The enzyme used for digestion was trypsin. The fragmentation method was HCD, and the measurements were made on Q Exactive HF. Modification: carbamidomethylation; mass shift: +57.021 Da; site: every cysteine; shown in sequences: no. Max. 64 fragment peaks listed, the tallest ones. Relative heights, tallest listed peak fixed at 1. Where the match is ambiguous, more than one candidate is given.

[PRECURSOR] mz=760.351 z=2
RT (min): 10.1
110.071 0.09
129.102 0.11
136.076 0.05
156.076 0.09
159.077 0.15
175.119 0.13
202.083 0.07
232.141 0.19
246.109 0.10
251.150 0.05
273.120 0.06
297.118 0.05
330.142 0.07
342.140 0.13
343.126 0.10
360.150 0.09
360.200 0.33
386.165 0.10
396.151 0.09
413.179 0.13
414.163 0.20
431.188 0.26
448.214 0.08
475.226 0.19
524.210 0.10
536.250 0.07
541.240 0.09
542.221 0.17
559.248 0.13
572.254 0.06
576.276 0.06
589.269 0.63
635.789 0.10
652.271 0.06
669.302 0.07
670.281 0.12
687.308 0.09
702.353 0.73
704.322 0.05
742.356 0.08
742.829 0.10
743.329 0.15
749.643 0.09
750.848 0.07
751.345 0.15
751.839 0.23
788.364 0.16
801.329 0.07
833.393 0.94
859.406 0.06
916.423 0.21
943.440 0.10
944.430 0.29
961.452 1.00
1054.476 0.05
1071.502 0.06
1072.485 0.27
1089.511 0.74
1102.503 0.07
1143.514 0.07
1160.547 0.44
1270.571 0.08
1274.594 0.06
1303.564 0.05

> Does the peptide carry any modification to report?
Nope.

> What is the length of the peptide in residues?
Residues: 14.

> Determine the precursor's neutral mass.
1518.687 Da, i.e. (m/z − 1.00728) × 2.

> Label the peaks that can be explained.
175.12 = y1 +R | 232.14 = y2 +G | 360.20 = y3 +Q | 475.23 = y4 +D | 589.27 = y5 +N | 702.35 = y6 +L | 833.39 = y7 +M | 961.45 = y8 +Q | 1089.51 = y9 +Q | 1160.55 = y10 +A | 1274.59 = y11 +N | 159.08 = b2 +TG | 246.11 = b3 +S | 360.15 = b4 +N | 431.19 = b5 +A | 559.25 = b6 +Q | 687.31 = b7 +Q | 943.44 = y8-H2O | 944.43 = y8-NH3 | 1071.50 = y9-H2O | 1072.49 = y9-NH3 | 536.25 = y9-H2O++ | 1143.51 = y10-NH3 | 342.14 = b4-H2O | 343.13 = b4-NH3 | 413.18 = b5-H2O | 414.16 = b5-NH3 | 541.24 = b6-H2O | 542.22 = b6-NH3 | 670.28 = b7-NH3 | 751.35 = p-H2O++ | 751.84 = p-NH3++ | 202.08 = int SN | 273.12 = int SNA | 330.14 = int GSNA

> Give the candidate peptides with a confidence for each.
TGSNAQQMLNDQGR
Posterior probability: 99%

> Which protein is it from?
FXYD domain-containing ion transport regulator (SMAX5B_012073, A0A2U9AZG0), residues 144 to 157.